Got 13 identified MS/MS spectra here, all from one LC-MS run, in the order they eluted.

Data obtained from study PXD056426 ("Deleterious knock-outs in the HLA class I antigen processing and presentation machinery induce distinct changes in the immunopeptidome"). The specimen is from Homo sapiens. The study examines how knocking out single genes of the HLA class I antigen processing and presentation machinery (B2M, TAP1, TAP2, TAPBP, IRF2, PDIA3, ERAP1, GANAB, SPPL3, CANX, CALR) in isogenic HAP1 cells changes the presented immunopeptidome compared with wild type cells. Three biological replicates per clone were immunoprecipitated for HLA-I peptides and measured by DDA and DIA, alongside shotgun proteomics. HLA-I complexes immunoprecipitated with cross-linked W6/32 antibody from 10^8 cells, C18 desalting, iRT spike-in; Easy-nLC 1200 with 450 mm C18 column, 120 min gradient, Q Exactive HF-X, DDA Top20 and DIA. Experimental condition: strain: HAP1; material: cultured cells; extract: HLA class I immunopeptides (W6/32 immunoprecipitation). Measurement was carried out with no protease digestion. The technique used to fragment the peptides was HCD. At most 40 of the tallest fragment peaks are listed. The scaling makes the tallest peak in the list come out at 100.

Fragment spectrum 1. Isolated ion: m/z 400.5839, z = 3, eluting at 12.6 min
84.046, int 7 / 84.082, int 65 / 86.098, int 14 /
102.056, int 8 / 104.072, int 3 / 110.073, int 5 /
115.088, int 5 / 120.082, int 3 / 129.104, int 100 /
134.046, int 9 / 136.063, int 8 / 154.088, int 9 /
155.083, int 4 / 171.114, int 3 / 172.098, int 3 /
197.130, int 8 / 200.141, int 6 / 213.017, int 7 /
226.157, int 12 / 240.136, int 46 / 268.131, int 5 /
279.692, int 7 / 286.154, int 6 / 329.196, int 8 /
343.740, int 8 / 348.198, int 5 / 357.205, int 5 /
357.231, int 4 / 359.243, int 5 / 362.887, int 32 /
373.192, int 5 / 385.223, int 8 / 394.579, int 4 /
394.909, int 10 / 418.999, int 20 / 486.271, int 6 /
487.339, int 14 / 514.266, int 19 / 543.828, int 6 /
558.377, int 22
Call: REVEKAKRAL
Posterior probability: 99%
Mods: none | Bond coverage: 6 of 9 | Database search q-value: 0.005 | From protein: Endoplasmic reticulum chaperone BiP (HSPA5, P11021) | Taxon: Homo sapiens
Annotated peaks: 84.08 is immonium K-NH3, 558.38 is y5, 514.27 is b4, 487.34 is y4, 86.10 is immonium L/I, 394.91 is precursor-NH3+++, 385.22 is b3, 343.74 is y6++, 102.06 is immonium E, 279.69 is y5++, 84.05 is immonium E-H2O, 486.27 is a4, 286.15 is b2, 359.24 is y3, 357.21 is b6++, 348.20 is b6-H2O++, 357.23 is a3, 394.58 is precursor-H2O+++

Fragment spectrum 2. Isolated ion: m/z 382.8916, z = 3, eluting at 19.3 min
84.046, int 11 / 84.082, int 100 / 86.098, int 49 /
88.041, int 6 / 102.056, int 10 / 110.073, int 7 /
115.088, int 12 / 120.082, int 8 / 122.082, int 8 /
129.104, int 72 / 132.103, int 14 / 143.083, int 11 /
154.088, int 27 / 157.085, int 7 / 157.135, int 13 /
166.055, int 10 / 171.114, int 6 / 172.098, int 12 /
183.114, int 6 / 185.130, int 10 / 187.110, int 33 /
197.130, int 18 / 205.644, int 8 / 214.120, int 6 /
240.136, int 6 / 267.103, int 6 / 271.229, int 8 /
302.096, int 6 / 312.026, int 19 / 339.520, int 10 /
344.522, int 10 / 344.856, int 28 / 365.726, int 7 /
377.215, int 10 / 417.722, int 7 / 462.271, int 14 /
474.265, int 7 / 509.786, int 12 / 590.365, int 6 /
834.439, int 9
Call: KAIEDKSRSL
Posterior probability: 99%
Mods: none | Bond coverage: 6 of 9 | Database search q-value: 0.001 | From protein: Desmoplakin (DSP, P15924) | Taxon: Homo sapiens
Annotated peaks: 84.08 is immonium K-NH3, 86.10 is immonium L/I, 462.27 is y4, 132.10 is y1, 509.79 is y9++, 84.05 is immonium E-H2O, 102.06 is immonium E, 377.22 is precursor-NH3+++, 834.44 is y7, 417.72 is y7++, 474.27 is y8++, 183.11 is b2-NH3, 88.04 is immonium D, 590.37 is y5

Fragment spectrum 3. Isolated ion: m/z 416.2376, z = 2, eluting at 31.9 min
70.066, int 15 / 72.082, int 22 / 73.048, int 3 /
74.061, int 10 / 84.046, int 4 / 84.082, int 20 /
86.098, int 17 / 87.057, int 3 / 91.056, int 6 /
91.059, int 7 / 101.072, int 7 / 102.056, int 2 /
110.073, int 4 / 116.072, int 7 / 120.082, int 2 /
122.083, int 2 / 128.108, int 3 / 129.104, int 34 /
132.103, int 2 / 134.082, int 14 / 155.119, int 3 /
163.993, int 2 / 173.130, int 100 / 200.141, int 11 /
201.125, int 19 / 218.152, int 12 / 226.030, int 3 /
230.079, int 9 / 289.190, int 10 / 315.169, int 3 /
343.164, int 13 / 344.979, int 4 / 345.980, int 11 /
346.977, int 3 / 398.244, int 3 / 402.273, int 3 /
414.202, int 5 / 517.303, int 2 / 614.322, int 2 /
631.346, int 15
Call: TVNDIAKA
Posterior probability: 99%
Mods: none | Bond coverage: 5 of 7 | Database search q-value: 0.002 | From protein: Immunoglobulin G-binding protein A (spa, P38507) | Taxon: Staphylococcus aureus
Annotated peaks: 173.13 is a2, 72.08 is immonium V, 84.08 is immonium K-NH3, 201.13 is b2, 86.10 is immonium L/I, 631.35 is y6, 343.16 is int(NDI), 218.15 is y2, 200.14 is y2-H2O, 289.19 is y3, 74.06 is a1, 230.08 is int(ND), 414.20 is int(NDIA), 315.17 is b3, 402.27 is y4, 87.06 is immonium N, 614.32 is b6, 517.30 is y5

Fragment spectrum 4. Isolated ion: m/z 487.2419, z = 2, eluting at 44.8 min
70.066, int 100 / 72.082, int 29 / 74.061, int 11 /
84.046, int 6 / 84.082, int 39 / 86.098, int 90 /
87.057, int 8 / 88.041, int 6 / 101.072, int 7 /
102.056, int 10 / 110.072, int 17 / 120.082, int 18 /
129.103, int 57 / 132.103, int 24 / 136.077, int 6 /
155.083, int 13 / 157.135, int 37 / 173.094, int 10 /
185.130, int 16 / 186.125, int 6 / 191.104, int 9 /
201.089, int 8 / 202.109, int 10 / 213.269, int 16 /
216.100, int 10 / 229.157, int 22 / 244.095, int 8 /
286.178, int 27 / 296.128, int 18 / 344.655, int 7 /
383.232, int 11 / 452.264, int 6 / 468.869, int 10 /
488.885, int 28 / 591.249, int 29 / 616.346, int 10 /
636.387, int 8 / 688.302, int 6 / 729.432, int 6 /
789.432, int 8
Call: KEM(ox)EGPPGL
Posterior probability: 90%
Mods: oxidation on M3 | Bond coverage: 3 of 8 | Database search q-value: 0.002 | From protein: GDH/6PGL endoplasmic bifunctional protein (H6PD, O95479) | Taxon: Homo sapiens
Annotated peaks: 70.07 is immonium P, 86.10 is immonium L/I, 84.08 is immonium K-NH3, 591.25 is b5, 286.18 is y3, 132.10 is y1, 296.13 is b5++, 155.08 is int(GP), 383.23 is y4, 102.06 is immonium E, 344.66 is b6++, 84.05 is immonium E-H2O, 688.30 is b6

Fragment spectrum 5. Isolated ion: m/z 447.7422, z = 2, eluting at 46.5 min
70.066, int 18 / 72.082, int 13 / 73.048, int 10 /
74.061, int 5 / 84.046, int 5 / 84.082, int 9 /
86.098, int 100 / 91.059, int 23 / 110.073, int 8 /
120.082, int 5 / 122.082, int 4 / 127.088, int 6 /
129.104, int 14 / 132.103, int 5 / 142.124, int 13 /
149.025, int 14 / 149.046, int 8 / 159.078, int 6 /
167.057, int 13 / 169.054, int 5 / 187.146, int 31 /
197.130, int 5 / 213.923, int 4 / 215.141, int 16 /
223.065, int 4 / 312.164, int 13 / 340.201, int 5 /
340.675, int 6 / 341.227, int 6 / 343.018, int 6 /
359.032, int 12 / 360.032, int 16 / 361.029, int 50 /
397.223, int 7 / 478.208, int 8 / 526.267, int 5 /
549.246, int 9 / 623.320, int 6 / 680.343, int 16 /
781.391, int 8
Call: ITGPEGHAL
Posterior probability: 99%
Mods: none | Bond coverage: 7 of 8 | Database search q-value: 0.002 | From protein: Dihydropyrimidinase-related protein 1 (CRMP1, Q14194) | Taxon: Homo sapiens
Annotated peaks: 86.10 is immonium L/I, 187.15 is a2, 70.07 is immonium P, 680.34 is y7, 215.14 is b2, 312.16 is y6++, 781.39 is y8, 110.07 is immonium H, 397.22 is y4, 340.68 is y7++, 159.08 is int(TG), 623.32 is y6, 74.06 is immonium T, 340.20 is y3, 197.13 is b2-H2O, 132.10 is y1, 84.05 is immonium E-H2O, 526.27 is y5

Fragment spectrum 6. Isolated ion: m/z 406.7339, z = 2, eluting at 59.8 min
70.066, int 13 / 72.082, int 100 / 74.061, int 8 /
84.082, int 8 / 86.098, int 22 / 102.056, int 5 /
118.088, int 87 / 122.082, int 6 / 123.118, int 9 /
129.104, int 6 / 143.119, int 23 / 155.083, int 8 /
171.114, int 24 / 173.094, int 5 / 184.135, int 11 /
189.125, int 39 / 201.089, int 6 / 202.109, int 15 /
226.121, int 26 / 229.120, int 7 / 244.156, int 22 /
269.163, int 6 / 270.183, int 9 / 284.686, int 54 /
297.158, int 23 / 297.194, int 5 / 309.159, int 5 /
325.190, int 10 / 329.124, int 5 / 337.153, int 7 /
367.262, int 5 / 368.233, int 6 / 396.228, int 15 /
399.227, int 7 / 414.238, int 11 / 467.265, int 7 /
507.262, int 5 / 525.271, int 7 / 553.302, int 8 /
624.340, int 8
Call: VAVEPGAAV
Posterior probability: 99%
Mods: none | Bond coverage: 6 of 8 | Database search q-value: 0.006 | From protein: Large ribosomal subunit protein bL36m (MRPL36, Q9P0J6) | Taxon: Homo sapiens
Annotated peaks: 72.08 is immonium V, 118.09 is y1, 189.13 is y2, 226.12 is int(PGA), 171.11 is b2, 297.16 is int(PGAA), 143.12 is a2, 70.07 is immonium P, 414.24 is y5, 270.18 is b3, 155.08 is int(PG), 624.34 is b7, 553.30 is b6, 399.23 is b4, 229.12 is int(VE), 525.27 is y6-H2O, 102.06 is immonium E

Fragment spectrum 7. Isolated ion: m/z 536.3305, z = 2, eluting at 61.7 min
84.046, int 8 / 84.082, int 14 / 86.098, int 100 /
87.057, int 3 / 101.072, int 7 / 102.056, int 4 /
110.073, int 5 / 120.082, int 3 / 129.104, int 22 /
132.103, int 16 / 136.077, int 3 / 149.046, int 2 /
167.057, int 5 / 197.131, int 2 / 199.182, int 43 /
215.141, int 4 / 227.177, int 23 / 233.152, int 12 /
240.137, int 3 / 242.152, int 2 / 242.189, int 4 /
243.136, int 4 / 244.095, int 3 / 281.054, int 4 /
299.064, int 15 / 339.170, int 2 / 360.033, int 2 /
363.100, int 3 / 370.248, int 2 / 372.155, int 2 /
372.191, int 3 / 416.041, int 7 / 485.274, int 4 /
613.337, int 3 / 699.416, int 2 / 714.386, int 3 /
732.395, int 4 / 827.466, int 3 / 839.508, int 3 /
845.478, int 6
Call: ILIKQDQTL
Posterior probability: 99%
Mods: none | Bond coverage: 4 of 8 | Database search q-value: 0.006 | From protein: Kinesin-like protein KIF20A (KIF20A, O95235) | Taxon: Homo sapiens
Annotated peaks: 86.10 is immonium L/I, 199.18 is a2, 227.18 is b2, 132.10 is y1, 84.08 is immonium K-NH3, 233.15 is y2, 84.05 is immonium Q-NH3, 101.07 is immonium Q, 845.48 is y7, 732.40 is y6, 215.14 is y2-H2O, 242.19 is int(IK), 485.27 is int(IKQD), 827.47 is y7-H2O, 372.19 is int(KQD), 714.39 is y6-H2O, 244.10 is int(QD), 839.51 is b7, 370.25 is int(IKQ), 372.16 is int(QDQ)

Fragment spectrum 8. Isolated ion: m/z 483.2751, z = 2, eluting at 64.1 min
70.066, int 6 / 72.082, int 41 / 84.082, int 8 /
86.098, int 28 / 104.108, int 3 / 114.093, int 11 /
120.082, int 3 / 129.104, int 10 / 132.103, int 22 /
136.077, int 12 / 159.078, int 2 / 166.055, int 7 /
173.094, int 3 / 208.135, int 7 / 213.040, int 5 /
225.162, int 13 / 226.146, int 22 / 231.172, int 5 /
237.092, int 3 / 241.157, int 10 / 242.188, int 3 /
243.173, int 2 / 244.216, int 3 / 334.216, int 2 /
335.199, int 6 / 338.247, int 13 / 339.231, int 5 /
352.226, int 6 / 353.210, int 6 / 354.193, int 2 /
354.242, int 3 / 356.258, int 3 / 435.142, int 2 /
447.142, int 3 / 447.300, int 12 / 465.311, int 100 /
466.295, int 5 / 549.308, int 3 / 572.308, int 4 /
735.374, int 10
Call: GEKVSAYVL
Posterior probability: 90%
Mods: none | Bond coverage: 3 of 8 | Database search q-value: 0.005 | From protein: Paraneoplastic antigen Ma2 (PNMA2, Q9UL42) | Taxon: Homo sapiens
Annotated peaks: 72.08 is immonium V, 86.10 is immonium L/I, 132.10 is y1, 136.08 is immonium Y, 114.09 is y1-H2O, 735.37 is b7, 84.08 is immonium K-NH3, 231.17 is y2, 572.31 is b6, 159.08 is a2

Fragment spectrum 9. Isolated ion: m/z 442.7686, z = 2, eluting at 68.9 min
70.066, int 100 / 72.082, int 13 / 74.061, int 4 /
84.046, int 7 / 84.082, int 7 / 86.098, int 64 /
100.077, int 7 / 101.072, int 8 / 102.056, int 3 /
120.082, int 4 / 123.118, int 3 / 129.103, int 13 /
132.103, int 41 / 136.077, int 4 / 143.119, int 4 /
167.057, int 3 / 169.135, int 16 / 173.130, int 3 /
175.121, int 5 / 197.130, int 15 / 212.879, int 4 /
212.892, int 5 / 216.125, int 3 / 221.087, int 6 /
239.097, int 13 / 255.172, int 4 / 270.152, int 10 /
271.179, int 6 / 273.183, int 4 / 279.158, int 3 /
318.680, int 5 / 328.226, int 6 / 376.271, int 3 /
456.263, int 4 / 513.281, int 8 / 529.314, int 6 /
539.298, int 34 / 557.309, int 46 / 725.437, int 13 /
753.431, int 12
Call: REGLTPVL
Posterior probability: 90%
Mods: none | Bond coverage: 3 of 7 | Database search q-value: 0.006 | From protein: Chaperone Ric-8B (RIC8B, Q9NVN3) | Taxon: Homo sapiens
Annotated peaks: 70.07 is immonium P, 86.10 is immonium L/I, 557.31 is b5, 132.10 is y1, 539.30 is b5-H2O, 169.14 is int(PV-CO), 197.13 is int(PV), 72.08 is immonium V, 725.44 is a7, 753.43 is b7, 270.15 is b5-H2O++, 84.05 is immonium E-H2O, 529.31 is a5, 328.23 is y3, 318.68 is b6-H2O++, 74.06 is immonium T, 456.26 is b4, 102.06 is immonium E, 279.16 is b5++

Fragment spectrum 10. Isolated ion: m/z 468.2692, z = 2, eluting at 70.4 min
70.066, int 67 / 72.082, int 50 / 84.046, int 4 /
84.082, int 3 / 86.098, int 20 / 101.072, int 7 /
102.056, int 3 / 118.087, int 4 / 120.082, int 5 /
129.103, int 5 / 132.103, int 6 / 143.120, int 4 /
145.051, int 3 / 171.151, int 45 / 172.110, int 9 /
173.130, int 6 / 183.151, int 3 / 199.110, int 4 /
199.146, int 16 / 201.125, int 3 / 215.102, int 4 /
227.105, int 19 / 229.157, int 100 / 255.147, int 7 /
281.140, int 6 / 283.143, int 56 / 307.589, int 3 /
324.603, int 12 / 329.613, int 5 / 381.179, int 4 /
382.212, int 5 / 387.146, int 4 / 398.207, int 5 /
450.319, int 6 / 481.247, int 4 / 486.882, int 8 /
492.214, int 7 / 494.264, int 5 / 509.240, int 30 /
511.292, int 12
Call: VVPEPGQPL
Posterior probability: 99%
Mods: none | Bond coverage: 4 of 8 | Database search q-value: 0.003 | From protein: Cleavage and polyadenylation specificity factor subunit 1 (CPSF1, Q10570) | Taxon: Homo sapiens
Annotated peaks: 229.16 is y2, 70.07 is immonium P, 283.14 is int(PGQ), 72.08 is immonium V, 171.15 is a2, 509.24 is int(PEPGQ), 86.10 is immonium L/I, 227.11 is int(PE), 199.15 is b2, 511.29 is y5, 101.07 is immonium Q, 132.10 is y1, 494.26 is y5-NH3, 84.05 is immonium E-H2O, 199.11 is int(PE-CO), 381.18 is int(PEPG), 102.06 is immonium E

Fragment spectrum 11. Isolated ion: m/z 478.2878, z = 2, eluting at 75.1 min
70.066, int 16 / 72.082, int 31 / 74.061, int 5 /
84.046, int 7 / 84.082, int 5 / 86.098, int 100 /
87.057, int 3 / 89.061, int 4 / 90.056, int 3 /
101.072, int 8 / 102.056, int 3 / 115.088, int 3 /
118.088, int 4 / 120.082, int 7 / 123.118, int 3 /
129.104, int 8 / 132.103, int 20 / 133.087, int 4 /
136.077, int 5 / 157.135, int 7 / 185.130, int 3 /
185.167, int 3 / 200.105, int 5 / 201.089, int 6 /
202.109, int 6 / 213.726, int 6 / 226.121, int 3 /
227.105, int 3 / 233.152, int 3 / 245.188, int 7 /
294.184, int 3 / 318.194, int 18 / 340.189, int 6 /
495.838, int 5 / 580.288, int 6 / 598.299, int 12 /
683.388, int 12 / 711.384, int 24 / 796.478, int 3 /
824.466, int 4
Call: REAPGSLLL
Posterior probability: 85%
Competing matches: APGSERILL, probability 5%
Mods: none | Bond coverage: 3 of 8 | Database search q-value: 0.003 | From protein: Alpha-ketoglutarate-dependent dioxygenase alkB homolog 4 (ALKBH4, Q9NXW9) | Taxon: Homo sapiens
Annotated peaks for the first candidate: 86.10 is immonium L/I, 711.38 is b7, 132.10 is y1, 70.07 is immonium P, 598.30 is b6, 683.39 is a7, 84.05 is immonium E-H2O, 245.19 is y2, 580.29 is b6-H2O, 201.09 is int(EA), 824.47 is b8, 796.48 is a8, 102.06 is immonium E, 226.12 is int(APG)

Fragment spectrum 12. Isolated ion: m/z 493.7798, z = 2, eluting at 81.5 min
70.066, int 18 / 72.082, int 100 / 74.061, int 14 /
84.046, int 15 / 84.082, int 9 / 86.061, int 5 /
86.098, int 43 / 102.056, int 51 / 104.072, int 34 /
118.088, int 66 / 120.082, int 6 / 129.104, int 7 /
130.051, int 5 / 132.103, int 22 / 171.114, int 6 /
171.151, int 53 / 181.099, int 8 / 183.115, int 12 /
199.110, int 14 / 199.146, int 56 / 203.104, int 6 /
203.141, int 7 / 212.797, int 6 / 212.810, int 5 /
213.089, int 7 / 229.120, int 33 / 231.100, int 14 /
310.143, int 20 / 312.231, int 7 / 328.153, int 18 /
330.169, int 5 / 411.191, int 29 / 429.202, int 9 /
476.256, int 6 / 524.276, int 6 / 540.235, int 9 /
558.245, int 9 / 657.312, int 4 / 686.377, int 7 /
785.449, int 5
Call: VVLPTETEV
Posterior probability: 90%
Mods: none | Bond coverage: 3 of 8 | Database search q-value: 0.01 | From protein: Microtubule-associated protein 4 (MAP4, P27816) | Taxon: Homo sapiens
Annotated peaks: 72.08 is immonium V, 118.09 is y1, 199.15 is b2, 171.15 is a2, 102.06 is immonium E, 86.10 is immonium L/I, 229.12 is y2-H2O, 310.14 is int(PTE-H2O), 70.07 is immonium P, 328.15 is int(PTE), 84.05 is immonium E-H2O, 74.06 is immonium T, 199.11 is int(PT), 231.10 is int(TE), 429.20 is int(PTET), 558.25 is int(PTETE), 181.10 is int(PT-H2O), 312.23 is b3, 213.09 is int(TE-H2O), 203.10 is int(TE-CO), 171.11 is int(PT-CO), 330.17 is y3-H2O, 657.31 is y6-H2O

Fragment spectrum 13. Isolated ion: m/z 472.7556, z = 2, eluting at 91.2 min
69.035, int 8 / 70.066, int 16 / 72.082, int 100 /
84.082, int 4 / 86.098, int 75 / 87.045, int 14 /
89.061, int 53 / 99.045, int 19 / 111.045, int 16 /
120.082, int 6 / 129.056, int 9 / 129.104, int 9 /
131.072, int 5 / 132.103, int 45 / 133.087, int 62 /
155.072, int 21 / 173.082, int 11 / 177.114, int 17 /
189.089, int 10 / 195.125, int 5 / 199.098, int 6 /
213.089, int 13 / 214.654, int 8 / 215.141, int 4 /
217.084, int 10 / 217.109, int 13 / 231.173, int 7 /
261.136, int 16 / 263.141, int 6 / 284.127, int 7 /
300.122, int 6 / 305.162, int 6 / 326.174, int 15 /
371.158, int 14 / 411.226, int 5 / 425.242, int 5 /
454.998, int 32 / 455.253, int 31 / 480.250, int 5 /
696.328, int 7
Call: SETAPDLVL
Posterior probability: 90%
Mods: none | Bond coverage: 3 of 8 | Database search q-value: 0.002 | From protein: Lysyl oxidase homolog 2 (LOXL2, Q9Y4K0) | Taxon: Homo sapiens
Annotated peaks: 72.08 is immonium V, 86.10 is immonium L/I, 132.10 is y1, 70.07 is immonium P, 326.17 is int(PDL), 371.16 is b4-H2O, 189.09 is a2, 217.08 is b2, 231.17 is y2, 284.13 is int(APD), 696.33 is b7-H2O, 300.12 is b3-H2O, 425.24 is int(PDLV)